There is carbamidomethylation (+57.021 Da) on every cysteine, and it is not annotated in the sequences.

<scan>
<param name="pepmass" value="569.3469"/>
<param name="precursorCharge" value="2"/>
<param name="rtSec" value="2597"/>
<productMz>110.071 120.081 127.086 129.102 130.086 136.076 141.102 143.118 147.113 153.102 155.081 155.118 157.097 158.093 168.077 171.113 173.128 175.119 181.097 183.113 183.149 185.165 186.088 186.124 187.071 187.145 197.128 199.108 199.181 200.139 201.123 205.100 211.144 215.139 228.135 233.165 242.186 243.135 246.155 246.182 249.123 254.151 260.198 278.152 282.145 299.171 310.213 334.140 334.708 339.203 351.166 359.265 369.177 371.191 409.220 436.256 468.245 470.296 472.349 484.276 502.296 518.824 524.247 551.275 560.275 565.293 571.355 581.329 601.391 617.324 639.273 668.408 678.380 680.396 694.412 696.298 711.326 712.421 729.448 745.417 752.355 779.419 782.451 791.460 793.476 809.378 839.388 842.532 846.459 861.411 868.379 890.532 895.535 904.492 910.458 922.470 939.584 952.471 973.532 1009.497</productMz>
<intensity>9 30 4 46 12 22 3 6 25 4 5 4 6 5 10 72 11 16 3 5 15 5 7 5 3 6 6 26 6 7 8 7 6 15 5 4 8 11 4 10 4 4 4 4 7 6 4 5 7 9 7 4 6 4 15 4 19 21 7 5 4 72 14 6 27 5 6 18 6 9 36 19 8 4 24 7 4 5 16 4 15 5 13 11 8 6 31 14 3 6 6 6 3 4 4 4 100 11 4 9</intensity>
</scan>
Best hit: TPPIQEILVK 0.99
Mods: none
Precursor mass error: -1.1 ppm
Explained intensity: 46%
Precursor neutral mass: 1136.679 Da
Order not fixed by the main ion series: none
Fragment annotation: 129.10 [y1-H2O], 130.09 [y1-NH3], 147.11 [y1], 171.11 [a2], 181.10 [b2-H2O], 199.11 [b2], 246.18 [y2], 278.15 [b3-H2O], 339.20 [internal PIQ], 359.27 [y3], 371.19 [internal IQE], 436.26 [internal PPIQ], 468.25 [internal PIQE], 470.30 [y8^2], 472.35 [y4], 484.28 [internal IQEI], 518.82 [y9^2], 565.29 [internal PPIQE], 581.33 [internal PIQEI], 601.39 [y5], 678.38 [internal PPIQEI], 694.41 [internal PIQEIL], 712.42 [y6-NH3], 729.45 [y6], 842.53 [y7], 939.58 [y8]

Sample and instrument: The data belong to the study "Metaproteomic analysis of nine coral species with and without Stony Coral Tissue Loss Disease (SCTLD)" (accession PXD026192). The sample: organism: Dichocoenia stokesii; material: coral nubbin (tissue with skeleton). Proteolytic enzyme: trypsin. The peptides were measured on Orbitrap Fusion Lumos.